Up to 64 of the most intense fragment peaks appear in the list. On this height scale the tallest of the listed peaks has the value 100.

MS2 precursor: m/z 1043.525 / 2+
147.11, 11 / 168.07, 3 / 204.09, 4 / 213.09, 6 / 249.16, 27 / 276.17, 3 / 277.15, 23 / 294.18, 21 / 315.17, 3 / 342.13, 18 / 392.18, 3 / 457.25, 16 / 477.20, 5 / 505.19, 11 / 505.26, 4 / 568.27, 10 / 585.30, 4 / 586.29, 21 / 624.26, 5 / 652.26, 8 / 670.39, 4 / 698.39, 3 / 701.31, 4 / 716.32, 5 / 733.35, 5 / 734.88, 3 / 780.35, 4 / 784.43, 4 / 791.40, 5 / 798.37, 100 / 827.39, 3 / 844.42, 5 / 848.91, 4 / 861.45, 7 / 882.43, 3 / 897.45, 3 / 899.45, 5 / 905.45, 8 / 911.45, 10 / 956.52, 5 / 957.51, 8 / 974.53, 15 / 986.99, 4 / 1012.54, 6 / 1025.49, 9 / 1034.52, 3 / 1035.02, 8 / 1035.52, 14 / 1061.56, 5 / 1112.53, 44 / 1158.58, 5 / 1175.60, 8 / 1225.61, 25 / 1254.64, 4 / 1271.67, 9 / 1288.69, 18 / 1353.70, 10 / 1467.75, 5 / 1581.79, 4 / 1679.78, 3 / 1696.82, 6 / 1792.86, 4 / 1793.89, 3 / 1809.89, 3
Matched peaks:
- y1 +K, 147.11
- y2 +F, 294.18
- y3 +Y, 457.25
- y4 +E, 586.29
- y5 +D, 701.31
- y6 +P, 798.37
- y7 +I, 911.45
- y8 +N, 1025.49
- y9 +S, 1112.53
- y10 +I, 1225.61
- y11 +K, 1353.70
- y12 +N, 1467.75
- y13 +N, 1581.79
- y13^2, 791.40
- y14 +D, 1696.82
- y14^2, 848.91
- y15 +L, 1809.89
- y15^2, 905.45
- y16^2 +Y, 986.99
- b2 +LY, 277.15
- b4 +LD, 505.26
- b6 +NN, 733.35
- b7 +K, 861.45
- b8 +I, 974.53
- b9 +S, 1061.56
- b10 +N, 1175.60
- b11 +I, 1288.69
- b15, 1792.86
- y2-H2O, 276.17
- y4-H2O, 568.27
- y6-H2O, 780.35
- y14-NH3, 1679.78
- b6-NH3, 716.32
- b7-NH3, 844.42
- b8-H2O, 956.52
- b10-NH3, 1158.58
- b11-NH3, 1271.67
- a2, 249.16
- prec-H2O^2, 1034.52
- prec-NH3^2, 1035.02
- int. PD, 213.09
- int. ISN, 315.17
- int. PDE, 342.13
- int. YLD, 392.18
- int. PDEY, 505.19
- int. PDEYF, 652.26
- prec-NH3^2 iso1, 1035.52
Ranked matches:
1. LYLDNNKISNIPDEYFK (confidence 99%)
Molecular formula: C96H144N22O30 | Explained intensity: 89% | Bond coverage: 16 of 16 | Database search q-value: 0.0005 | Precursor neutral mass: 2085.035 Da | Termini: one end was not made by the enzyme

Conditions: The material is from Homo sapiens. Sample details: material: healthy skin; clinical group: healthy volunteer. The digestion used trypsin. Data were collected with HCD fragmentation on Q Exactive.